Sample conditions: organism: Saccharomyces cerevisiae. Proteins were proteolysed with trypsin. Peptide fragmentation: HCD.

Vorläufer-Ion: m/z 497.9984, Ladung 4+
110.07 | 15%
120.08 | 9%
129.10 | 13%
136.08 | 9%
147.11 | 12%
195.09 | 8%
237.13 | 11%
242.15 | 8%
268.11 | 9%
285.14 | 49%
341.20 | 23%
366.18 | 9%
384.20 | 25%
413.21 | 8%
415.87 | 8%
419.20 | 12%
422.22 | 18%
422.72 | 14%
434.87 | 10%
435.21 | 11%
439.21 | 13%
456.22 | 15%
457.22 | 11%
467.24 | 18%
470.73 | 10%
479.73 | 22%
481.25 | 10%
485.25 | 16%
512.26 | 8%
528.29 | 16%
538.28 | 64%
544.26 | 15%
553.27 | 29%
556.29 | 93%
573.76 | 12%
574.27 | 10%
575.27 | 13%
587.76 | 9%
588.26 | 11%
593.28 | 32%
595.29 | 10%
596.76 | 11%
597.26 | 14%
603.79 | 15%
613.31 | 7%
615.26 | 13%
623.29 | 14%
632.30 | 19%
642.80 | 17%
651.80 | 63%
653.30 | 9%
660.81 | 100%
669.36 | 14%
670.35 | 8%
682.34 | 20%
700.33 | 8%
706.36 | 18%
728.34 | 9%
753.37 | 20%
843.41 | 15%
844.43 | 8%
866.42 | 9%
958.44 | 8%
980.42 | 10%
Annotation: y1 (147.11), y3 (341.20), y4 (456.22), y5 (593.28), y6 (706.36), y7 (843.41), y7^2 (422.22), y8 (958.44), y8^2 (479.73), y9^2 (553.27), y10^2 (603.79), y11^2 (632.30), y12^2 (660.81), b2 (285.14), b3 (384.20), b4 (485.25), b5 (556.29), b6 (669.36), y1-H2O (129.10), y5-H2O (575.27), y7-H2O^2 (413.21), y9-H2O^2 (544.26), y11-H2O^2 (623.29), y12-H2O^2 (651.80), y16-NH3^2 (844.43), b4-H2O (467.24), b5-H2O (538.28), a5 (528.29), internal GH (195.09), internal HV (237.13), internal ALG (242.15), imm(H) (110.07), imm(F) (120.08)
Proposed peptide: FHVTALGGTFDHIHDGHK
Match probability: 0.99
Molecular formula: C90H129N27O25; Backbone bonds with an ion: 15 of 17